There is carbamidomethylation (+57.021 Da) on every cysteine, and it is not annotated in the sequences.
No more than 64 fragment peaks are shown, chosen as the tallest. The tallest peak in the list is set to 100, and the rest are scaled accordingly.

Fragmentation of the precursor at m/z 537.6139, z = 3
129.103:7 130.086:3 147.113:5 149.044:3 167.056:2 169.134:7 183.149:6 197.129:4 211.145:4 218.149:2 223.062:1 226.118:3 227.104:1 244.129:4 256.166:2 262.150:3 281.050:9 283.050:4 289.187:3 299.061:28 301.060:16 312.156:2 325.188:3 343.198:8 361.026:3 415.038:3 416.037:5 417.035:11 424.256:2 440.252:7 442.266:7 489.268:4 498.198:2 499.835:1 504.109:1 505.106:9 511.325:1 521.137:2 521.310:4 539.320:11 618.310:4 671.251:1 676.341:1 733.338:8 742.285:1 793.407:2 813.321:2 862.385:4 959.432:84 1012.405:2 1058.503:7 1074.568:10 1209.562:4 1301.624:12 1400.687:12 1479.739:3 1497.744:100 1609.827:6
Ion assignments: 147.113 -> y(1), 218.149 -> y(2), 289.187 -> y(3), 489.268 -> y(5), 618.310 -> y(6), 733.338 -> y(7), 862.385 -> y(8), 959.432 -> y(9), 1058.503 -> y(10), 1301.624 -> y(12), 1400.687 -> y(13), 1497.744 -> y(14), 211.145 -> b(2), 129.103 -> y(1)-H2O, 130.086 -> y(1)-NH3, 1479.739 -> y(14)-H2O, 183.149 -> a(2), 169.134 -> int(PV-CO), 197.129 -> int(PV), 227.104 -> int(PE), 244.129 -> int(DK), 312.156 -> int(PVD), 343.198 -> int(VDK), 440.252 -> int(PVDK), 442.266 -> int(VDKV), 539.320 -> int(PVDKV), 671.251 -> int(PEDEAE)
Plausible peptides:
* LPVDKVPEDEAEAAK: 99%
Formula: C70H115N17O26
Monoisotopic mass: 1609.8199 Da
Precursor error: -0.0 ppm
Intensity explained: 69%
Bond coverage: 12 of 14
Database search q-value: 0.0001
Protein's organism: Trichoplusia ni
Order not fixed by the main ion series: D4-K5, A11-E12

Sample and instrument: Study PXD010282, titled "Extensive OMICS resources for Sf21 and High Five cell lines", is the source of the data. The study's record names Spodoptera frugiperda and Trichoplusia ni. Recorded for this sample: strain: High Five; material: cells; extract: tryptic peptides, high pH reversed-phase prefractionated; method: MaxQuant Andromeda peak list, HCD FTMS. Enzymatic digestion was performed using trypsin. Fragment peaks have been charge-reduced to 1+ wherever their charge could be determined.